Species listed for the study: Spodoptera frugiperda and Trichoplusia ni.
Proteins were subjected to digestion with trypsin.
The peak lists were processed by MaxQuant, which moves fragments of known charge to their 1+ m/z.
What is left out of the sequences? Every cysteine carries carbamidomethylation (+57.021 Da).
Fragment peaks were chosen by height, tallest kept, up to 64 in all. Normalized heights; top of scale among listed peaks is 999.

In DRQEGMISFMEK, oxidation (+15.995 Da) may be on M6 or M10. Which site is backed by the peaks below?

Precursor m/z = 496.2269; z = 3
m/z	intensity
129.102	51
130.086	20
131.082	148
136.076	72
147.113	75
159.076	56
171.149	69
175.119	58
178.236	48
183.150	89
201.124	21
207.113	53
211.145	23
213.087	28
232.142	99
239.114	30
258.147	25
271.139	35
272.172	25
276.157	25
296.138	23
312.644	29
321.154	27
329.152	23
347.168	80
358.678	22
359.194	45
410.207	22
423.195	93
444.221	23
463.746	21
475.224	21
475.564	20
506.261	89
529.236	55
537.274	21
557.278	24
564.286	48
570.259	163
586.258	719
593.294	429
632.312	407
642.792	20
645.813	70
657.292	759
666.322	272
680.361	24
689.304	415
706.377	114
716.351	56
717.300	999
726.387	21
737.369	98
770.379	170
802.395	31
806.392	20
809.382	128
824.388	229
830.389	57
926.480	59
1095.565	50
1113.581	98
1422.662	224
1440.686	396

DRQEGMISFM(+15.99)EK, with M10 as the site. The fragment evidence, y5 at 657.292, b6 at 717.300 and y6 at 770.379, agrees with M10 but not with M6.

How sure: 99%
Peaks accounted for: {"129.102": "y1-H2O", "130.086": "y1-NH3", "147.113": "y1", "201.124": "int. IS", "258.147": "y2-H2O", "276.157": "y2", "329.152": "y5++", "359.194": "y3-CH4SO", "423.195": "y3", "506.261": "y4-CH4SO", "529.236": "b4", "570.259": "y4", "586.258": "b5", "593.294": "y5-CH4SO", "657.292": "y5", "689.304": "a6", "706.377": "y6-CH4SO", "717.300": "b6", "770.379": "y6", "802.395": "a7", "830.389": "b7"}